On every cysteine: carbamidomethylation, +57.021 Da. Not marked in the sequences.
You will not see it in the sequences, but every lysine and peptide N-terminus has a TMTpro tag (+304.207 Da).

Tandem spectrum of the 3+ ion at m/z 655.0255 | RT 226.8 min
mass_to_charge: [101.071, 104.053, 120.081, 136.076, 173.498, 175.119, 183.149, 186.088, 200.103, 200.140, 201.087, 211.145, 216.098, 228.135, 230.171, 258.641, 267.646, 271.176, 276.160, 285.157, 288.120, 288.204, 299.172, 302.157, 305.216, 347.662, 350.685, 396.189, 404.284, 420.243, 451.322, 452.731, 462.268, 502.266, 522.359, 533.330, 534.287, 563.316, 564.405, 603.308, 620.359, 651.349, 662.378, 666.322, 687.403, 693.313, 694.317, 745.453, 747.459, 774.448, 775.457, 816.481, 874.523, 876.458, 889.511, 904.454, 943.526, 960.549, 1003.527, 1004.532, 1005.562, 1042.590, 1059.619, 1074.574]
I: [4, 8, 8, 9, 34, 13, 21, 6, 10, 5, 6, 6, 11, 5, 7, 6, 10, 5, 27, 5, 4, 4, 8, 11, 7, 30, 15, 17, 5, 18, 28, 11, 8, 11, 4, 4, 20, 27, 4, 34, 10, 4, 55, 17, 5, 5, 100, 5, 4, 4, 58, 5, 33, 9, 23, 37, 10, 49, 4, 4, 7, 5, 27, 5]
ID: DNCPLVANLVTSSLR, 99%
Calculated mass: 1962.0529 Da
Intensity explained: 46%
Cleavages seen: 10 of 14
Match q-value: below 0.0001
From protein: DNA polymerase delta catalytic subunit (Pold1, P52431)
Order not shown by the fragments: P4-L5, N8-V10
Assignments:
m/z 175.119: y1
m/z 183.149: internal-PL-CO
m/z 186.088: internal-AN
m/z 200.140: internal-NL-CO
m/z 211.145: internal-PL
m/z 228.135: internal-NL
m/z 271.176: y2-NH3
m/z 285.157: internal-VAN
m/z 288.204: y2
m/z 299.172: internal-ANL
m/z 305.216: cleaved tag
m/z 420.243: b1
m/z 462.268: y4
m/z 534.287: b2
m/z 563.316: y5
m/z 666.322: a3
m/z 694.317: b3
m/z 876.458: a5
m/z 889.511: y8
m/z 904.454: b5
m/z 943.526: y9-NH3
m/z 960.549: y9
m/z 1003.527: b6
m/z 1004.532: b6 iso1
m/z 1042.590: y10-NH3
m/z 1059.619: y10

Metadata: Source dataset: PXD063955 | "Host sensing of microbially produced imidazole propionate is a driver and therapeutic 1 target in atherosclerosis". The sample was taken from Mus musculus. Protease: trypsin. Spectra from Orbitrap Fusion, fragmentation method HCD.